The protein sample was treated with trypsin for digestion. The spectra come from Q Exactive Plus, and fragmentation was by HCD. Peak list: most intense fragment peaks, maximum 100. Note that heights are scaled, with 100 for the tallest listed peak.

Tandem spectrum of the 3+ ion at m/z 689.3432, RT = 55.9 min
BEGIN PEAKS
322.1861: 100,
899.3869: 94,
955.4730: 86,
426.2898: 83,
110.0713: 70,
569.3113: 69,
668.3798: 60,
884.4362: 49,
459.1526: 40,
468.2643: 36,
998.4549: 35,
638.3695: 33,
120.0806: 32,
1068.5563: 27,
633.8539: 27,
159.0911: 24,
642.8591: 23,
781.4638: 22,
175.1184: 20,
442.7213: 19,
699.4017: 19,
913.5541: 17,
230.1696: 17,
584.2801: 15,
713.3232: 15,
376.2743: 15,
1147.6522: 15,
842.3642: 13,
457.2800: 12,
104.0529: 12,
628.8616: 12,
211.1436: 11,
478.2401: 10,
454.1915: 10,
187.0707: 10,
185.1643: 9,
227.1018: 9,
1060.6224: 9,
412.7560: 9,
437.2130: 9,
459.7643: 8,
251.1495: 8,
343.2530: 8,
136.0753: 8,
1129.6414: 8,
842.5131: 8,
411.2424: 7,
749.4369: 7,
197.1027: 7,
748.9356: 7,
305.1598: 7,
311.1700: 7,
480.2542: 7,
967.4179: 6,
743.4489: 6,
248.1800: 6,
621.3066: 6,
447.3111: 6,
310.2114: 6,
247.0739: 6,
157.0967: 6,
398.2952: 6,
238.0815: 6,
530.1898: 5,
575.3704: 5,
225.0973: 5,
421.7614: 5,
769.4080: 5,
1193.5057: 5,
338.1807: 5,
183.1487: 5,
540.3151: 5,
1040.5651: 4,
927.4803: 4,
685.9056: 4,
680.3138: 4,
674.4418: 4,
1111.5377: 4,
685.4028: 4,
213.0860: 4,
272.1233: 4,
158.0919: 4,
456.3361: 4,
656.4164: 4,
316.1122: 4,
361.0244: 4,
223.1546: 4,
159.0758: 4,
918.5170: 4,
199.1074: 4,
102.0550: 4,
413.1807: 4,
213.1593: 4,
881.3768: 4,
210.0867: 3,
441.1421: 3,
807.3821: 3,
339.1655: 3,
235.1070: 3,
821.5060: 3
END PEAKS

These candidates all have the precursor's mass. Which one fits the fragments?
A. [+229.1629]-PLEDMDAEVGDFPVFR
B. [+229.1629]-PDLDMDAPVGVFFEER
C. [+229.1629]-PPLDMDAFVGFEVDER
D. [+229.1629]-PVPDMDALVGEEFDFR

Final answer: D, [+229.1629]-PVPDMDALVGEEFDFR. The number of matched b and y ions is 2 for A, 1 for B, 1 for C and 15 for D.

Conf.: confident, 99%
What each peak is: 102.0550 is imm. E | 104.0529 is imm. M | 120.0806 is imm. F | 157.0967 is internal VG | 158.0919 is y(1)-NH3 | 159.0758 is internal DA-CO | 175.1184 is y(1) | 185.1643 is internal LV-CO | 187.0707 is internal DA | 213.0860 is internal PD | 213.1593 is internal LV | 230.1696 is cleaved tag | 247.0739 is internal DM | 305.1598 is y(2)-NH3 | 316.1122 is internal GEE | 322.1861 is y(2) | 398.2952 is a(2) | 426.2898 is b(2) | 437.2130 is y(3) | 459.1526 is internal PDMD | 530.1898 is internal PDMDA | 584.2801 is y(4) | 638.3695 is b(4) | 713.3232 is y(5) | 769.4080 is b(5) | 842.3642 is y(6) | 881.3768 is y(7)-H2O | 884.4362 is b(6) | 899.3869 is y(7) | 927.4803 is a(7) | 955.4730 is b(7) | 998.4549 is y(8) | 1040.5651 is a(8) | 1068.5563 is b(8) | 1111.5377 is y(9)